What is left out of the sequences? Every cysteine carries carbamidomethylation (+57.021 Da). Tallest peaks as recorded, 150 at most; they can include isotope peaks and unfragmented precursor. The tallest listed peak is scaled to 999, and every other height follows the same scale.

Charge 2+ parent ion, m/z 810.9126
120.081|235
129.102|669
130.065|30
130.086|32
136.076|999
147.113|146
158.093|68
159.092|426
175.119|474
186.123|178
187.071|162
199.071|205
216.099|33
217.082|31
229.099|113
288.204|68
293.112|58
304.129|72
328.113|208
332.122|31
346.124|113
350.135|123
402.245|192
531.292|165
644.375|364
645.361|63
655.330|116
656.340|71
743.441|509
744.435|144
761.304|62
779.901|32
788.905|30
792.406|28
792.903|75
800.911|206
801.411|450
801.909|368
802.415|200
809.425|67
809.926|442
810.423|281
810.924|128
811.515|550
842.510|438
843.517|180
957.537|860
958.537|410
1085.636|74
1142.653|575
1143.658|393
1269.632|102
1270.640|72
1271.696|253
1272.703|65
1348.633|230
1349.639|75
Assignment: EGYEGKDVVLENLR (prob. 99%)
PTMs: none
Calculated monoisotopic mass: 1619.8155 Da
Precursor mass error: -3.0 ppm
Share of listed intensity explained: 53%
Cleavages seen: 12 of 13
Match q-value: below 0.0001
Marked peaks:
136.076  imm. Y
957.537  y8
1142.653  y10
743.441  y6
175.119  y1
842.510  y7
958.537  y8 isotope
1143.658  y10 isotope
644.375  y5
1271.696  y11
402.245  y3
843.517  y7 isotope
186.123  GK internal
531.292  y4
187.071  b2
350.135  b3
1085.636  y9
158.093  y1-NH3
288.204  y2
1272.703  y11 isotope
761.304  b7-H2O
293.112  YE internal
332.122  b3-H2O

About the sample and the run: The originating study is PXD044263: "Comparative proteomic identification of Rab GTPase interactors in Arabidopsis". The biological source of the sample is Arabidopsis thaliana. Sample details: strain: Col-0; material: roots; treatment: naphthyl acetic acid; dose: 5 µM; time: 3 days after treatment (17 days growth); medium: 0.3x Murashige and Skoog, 1% sucrose, liquid; extract: anti-GFP co-immunoprecipitation of crosslinked microsomes. The peptides result from digestion with trypsin. Measurements were performed with Q Exactive as the instrument.